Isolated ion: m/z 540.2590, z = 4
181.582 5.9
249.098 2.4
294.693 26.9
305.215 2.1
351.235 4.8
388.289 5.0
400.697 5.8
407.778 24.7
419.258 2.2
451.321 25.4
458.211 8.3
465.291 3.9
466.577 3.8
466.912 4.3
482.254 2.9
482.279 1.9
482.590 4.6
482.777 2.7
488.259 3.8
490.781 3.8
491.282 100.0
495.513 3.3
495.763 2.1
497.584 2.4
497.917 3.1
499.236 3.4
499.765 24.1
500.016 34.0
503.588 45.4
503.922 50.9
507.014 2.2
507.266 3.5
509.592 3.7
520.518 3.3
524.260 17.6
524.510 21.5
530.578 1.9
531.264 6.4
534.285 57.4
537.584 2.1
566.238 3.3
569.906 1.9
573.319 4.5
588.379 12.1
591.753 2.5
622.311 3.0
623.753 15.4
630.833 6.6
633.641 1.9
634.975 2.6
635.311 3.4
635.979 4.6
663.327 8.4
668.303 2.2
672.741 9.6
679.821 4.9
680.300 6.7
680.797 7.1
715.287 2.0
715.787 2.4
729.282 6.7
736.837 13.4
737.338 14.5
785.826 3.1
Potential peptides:
1) [TMTpro]-NDEHDM[Oxidation]S[Phospho]DILHK[TMTpro] (confidence 99%)
Modified residues: a TMTpro tag on the N-terminus, oxidation on M6, phosphorylation on S7 and a TMTpro tag on K12
Molecular formula: C75[13C]14H143N20[15N]4O33PS
Theoretical neutral mass: 2157.0059 Da
Matched intensity: 48%
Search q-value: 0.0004
From protein: Dihydrofolate synthase/folylpolyglutamate synthase (PF3D7_1324800, Q8IE69)
Precursor neutral mass: 2157.007 Da
Matched peaks:
294.69 y2(2+)
305.22 tag ion
351.24 y3(2+)
400.70 b4(2+)
407.78 y4(2+)
419.26 b1
451.32 y1
458.21 b5(2+)
465.29 y5(2+)
499.24 y9(3+)
524.26 p-CH4SO(4+)
524.51 p-CH4SO(4+) M+1
534.29 b2
566.24 b7-H3PO4(2+)
569.91 b11(3+)
573.32 y7-H3PO4(2+)
588.38 y2
622.31 y7(2+)
623.75 b8-H3PO4(2+)
630.83 y8-H3PO4(2+)
663.33 b3
672.74 b8(2+)
679.82 y8(2+)
680.30 b9-H3PO4(2+)
680.80 b9-H3PO4(2+) M+1
729.28 b9(2+)
736.84 b10-H3PO4(2+)
737.34 b10-H3PO4(2+) M+1
785.83 b10(2+)

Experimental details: Organism of origin: Plasmodium falciparum 3D7. The sample: strain: 3D7; material: schizonts; treatment: compound 2 for 2 h then washout for 15 min; extract: phosphopeptides (SMOAC TiO2 and Fe-NTA), high pH reversed-phase fraction; tmt mix: PKG-GFP control, pkg T695A and pkg T695E lines (rapamycin treated), 3 biological x 2 technical replicates; fraction: 4. Protease for the digest: trypsin. The measurements used Orbitrap Eclipse as the mass spectrometer and CID for fragmentation.